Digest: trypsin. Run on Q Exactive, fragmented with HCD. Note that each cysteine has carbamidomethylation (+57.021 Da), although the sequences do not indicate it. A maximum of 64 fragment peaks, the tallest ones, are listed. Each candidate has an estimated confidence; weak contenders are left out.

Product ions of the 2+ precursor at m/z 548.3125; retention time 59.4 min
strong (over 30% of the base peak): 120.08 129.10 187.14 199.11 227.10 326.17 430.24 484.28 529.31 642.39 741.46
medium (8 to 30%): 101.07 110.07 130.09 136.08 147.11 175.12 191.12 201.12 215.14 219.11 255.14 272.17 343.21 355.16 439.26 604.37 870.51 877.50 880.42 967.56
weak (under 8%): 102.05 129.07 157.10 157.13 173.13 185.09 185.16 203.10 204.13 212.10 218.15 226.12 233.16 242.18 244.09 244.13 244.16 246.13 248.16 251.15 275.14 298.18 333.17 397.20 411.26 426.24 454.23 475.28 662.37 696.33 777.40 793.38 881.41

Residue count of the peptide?
It has 10 residues.

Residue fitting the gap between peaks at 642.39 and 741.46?
Here the gap is 99.07, a match for valine (V) with its residue mass of 99.07.

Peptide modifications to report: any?
No.

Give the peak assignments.
147.11  y1 +K
642.39  y6
741.46  y7 +V
870.51  y8 +E
967.56  y9 +P
484.28  y9 2+
226.12  b2 +QP
355.16  b3 +E
454.23  b4 +V
129.10  y1-H2O
130.09  y1-NH3
475.28  y9-H2O 2+
101.07  a1
426.24  a4
326.17  internal PEV
102.05  Imm-E

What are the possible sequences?
1) QPEVQAAPKK	98%

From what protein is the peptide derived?
Coiled-coil domain-containing protein 137 (Ccdc137, Q8R0K4, Mus musculus), residues 147 to 156.

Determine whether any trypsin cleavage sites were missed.
Cleavage was missed after K9, for a total of 1.